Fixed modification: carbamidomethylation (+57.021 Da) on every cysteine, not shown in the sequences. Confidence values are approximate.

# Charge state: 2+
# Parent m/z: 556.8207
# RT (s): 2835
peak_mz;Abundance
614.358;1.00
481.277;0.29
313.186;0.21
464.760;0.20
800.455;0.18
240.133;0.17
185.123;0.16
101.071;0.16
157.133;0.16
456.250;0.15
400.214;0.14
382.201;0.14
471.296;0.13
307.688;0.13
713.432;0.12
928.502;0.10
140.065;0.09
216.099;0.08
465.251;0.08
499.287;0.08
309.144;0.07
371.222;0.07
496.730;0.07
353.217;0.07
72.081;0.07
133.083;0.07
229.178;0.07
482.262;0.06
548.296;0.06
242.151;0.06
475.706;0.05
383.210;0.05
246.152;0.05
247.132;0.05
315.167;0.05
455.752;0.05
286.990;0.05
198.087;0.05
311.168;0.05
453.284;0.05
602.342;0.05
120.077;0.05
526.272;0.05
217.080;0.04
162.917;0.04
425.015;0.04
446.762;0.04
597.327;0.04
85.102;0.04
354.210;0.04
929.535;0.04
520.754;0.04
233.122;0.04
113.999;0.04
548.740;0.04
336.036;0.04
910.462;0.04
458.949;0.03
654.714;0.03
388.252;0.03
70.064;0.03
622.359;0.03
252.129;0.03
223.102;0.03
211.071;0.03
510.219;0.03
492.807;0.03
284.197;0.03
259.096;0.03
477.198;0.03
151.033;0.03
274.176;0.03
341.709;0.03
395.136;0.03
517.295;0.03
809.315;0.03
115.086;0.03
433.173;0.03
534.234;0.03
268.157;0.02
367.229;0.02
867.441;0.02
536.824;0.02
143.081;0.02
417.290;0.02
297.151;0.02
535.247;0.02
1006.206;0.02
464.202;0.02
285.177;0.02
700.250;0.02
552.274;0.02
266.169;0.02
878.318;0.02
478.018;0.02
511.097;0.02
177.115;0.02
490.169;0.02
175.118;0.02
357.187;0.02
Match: ALQSVPSALAR
Estimated probability: 99%
Next best: -
Modifications: none | Theoretical neutral mass: 1111.6350 Da | Error: -7.3 ppm | Matched intensity: 54% | Backbone bonds with an ion: 6 of 10 | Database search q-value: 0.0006 | Source protein: DUF7847 domain-containing protein (HFX_5073, I3R9J8) | Protein positions: 6-16 | Taxon: Haloferax mediterranei
Ions assigned:
70.064 → immonium P
72.081 → immonium V
101.071 → immonium Q
157.133 → a2
175.118 → y1
198.087 → internal QS-H2O
216.099 → internal QS
242.151 → internal LQ
246.152 → y2
307.688 → y6++
313.186 → b3
315.167 → internal QSV
382.201 → b4-H2O
400.214 → b4
455.752 → y9-H2O++
456.250 → y9-NH3++
464.760 → y9++
481.277 → b5-H2O
482.262 → b5-NH3
499.287 → b5
597.327 → y6-NH3
614.358 → y6
713.432 → y7
800.455 → y8
928.502 → y9

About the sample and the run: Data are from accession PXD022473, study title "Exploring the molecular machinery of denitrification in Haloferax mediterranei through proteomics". Sample: Haloferax mediterranei ATCC 33500. Protein cleavage by trypsin. Fragmentation was done with CID.